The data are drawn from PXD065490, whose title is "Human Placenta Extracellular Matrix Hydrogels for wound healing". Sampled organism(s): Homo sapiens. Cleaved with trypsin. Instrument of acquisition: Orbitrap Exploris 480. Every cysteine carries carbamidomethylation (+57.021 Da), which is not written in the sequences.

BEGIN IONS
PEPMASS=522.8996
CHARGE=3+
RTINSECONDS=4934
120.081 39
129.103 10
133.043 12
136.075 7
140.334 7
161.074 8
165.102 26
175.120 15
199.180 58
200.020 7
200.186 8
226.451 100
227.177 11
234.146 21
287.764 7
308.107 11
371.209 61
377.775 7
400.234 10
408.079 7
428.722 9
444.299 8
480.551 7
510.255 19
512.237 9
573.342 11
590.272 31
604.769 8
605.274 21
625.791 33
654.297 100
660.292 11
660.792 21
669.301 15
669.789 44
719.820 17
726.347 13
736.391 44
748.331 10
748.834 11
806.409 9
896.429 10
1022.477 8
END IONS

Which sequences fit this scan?
#1 AGMGACYDGAGRPQR - 99%

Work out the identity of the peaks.
133.043 C(cam) immonium, 136.075 Y immonium, 175.120 y1, 371.209 y7++, 400.234 y3, 428.722 y8++, 510.255 y9++, 590.272 y10++, 625.791 y11++, 654.297 y12++, 719.820 y13++, 748.331 y14++, 748.834 y14++ 13C

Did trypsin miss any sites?
Missed cleavages: none.

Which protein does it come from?
Laminin subunit gamma-3 (LAMC3, Q9Y6N6), residues 20 to 34.